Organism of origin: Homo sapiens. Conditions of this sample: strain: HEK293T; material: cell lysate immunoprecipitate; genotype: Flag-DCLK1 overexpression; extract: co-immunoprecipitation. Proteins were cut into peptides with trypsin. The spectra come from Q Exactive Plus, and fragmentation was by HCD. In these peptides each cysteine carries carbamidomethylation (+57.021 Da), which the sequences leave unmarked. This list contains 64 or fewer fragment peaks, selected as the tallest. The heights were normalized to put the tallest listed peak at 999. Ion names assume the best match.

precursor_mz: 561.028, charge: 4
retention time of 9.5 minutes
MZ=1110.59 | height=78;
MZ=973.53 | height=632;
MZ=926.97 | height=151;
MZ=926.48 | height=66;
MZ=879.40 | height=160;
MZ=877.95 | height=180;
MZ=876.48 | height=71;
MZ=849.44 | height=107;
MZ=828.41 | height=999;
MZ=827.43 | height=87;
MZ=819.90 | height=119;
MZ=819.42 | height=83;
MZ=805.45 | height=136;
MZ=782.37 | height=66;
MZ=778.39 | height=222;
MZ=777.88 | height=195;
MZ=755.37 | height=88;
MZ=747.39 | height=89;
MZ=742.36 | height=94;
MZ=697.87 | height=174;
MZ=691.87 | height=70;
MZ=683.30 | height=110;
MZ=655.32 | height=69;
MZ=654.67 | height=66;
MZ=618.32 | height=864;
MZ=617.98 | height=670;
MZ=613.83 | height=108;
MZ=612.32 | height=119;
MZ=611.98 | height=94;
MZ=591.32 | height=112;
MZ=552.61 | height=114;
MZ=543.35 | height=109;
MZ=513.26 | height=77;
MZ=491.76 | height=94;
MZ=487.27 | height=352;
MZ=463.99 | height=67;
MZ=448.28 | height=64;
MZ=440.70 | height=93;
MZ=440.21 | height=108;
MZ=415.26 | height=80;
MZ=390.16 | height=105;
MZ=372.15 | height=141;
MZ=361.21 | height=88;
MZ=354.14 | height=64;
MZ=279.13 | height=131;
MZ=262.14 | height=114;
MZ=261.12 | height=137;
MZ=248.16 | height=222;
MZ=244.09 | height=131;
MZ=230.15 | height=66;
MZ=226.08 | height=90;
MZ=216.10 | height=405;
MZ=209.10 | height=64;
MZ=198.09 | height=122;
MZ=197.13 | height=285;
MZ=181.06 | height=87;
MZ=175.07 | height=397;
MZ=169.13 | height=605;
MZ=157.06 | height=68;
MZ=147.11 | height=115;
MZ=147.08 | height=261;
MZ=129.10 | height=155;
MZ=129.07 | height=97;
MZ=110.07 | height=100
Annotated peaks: 147.11 -> y1 +K; 262.14 -> y2 +D; 361.21 -> y3 +V; 805.45 -> y7; 876.48 -> y8 +A; 973.53 -> y9 +P; 487.27 -> y9 2+; 1110.59 -> y10 +H; 591.32 -> y11 2+ +A; 697.87 -> y13 2+ +NV; 777.88 -> y14 2+ +C; 828.41 -> y15 2+ +T; 552.61 -> y15 3+; 877.95 -> y16 2+ +V; 926.48 -> y17 2+ +P; 617.98 -> y17 3+; 175.07 -> b2 +SS; 390.16 -> b4 +SQ; 129.10 -> y1-H2O; 819.42 -> y15-H2O 2+; 819.90 -> y15-NH3 2+; 157.06 -> b2-H2O; 244.09 -> b3-H2O; 372.15 -> b4-H2O; 147.08 -> a2; 169.13 -> int PV-CO; 197.13 -> int PV; 198.09 -> int SQ-H2O; 209.10 -> int AH; 216.10 -> int SQ; 230.15 -> int TK; 110.07 -> H immonium; 618.32 -> y17 3+ isotope
Matches:
* SSSQPVTCNVAHPATNTKVDK: 0.99
Monoisotopic mass: 2240.0855 Da; Explained intensity: 71%; Backbone bonds with an ion: 14 of 20; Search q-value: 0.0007; Termini: one end was not made by the enzyme; Stretches of unproven order: S3-Q4, N9-V10, T15-K18